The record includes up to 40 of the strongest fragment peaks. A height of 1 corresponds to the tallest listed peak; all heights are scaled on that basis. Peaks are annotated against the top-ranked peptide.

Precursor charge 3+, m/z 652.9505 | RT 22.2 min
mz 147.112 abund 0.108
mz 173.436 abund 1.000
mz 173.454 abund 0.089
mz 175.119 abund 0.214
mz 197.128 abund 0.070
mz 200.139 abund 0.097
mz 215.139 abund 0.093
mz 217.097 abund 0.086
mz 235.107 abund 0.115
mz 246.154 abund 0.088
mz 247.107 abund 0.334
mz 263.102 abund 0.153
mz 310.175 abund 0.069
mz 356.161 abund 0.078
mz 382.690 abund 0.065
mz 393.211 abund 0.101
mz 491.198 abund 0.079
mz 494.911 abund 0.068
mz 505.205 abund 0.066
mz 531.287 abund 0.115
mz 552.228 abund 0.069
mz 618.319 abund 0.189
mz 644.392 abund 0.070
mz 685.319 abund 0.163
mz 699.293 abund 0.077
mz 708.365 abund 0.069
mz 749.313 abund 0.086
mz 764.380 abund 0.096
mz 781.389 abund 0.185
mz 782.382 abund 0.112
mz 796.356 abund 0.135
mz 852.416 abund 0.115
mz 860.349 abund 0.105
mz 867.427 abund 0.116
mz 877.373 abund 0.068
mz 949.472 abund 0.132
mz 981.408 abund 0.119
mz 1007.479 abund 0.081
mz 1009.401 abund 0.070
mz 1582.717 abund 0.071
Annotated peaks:
m/z 147.112: y1
m/z 310.175: y2
m/z 749.313: y5
m/z 877.373: y6
m/z 263.102: b2
m/z 491.198: b8^2
m/z 393.211: y3-CH4SO
m/z 685.319: y5-CH4SO
m/z 860.349: y6-NH3
m/z 235.107: a2
Sequence: FDAM[Oxidation]EKNEVQYEM[Oxidation]YK (90%)
PTMs: oxidation on M4 and oxidation on M13
Calculated mass: 1955.8281 Da
Explained intensity: 20%
Source protein: Ferredoxin/flavodoxin oxidoreductase,alpha subunit (CD630_01160, Q18CK8)
Position in protein: 230-244
Measured neutral mass: 1955.830 Da
Residues the ladder does not order: F1-D2, A3-E8, Y11-M13

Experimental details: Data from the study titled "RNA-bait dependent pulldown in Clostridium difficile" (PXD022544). Biological source: Clostridioides difficile 630. Digest: trypsin. Spectra were acquired by HCD fragmentation; the instrument was Orbitrap Fusion.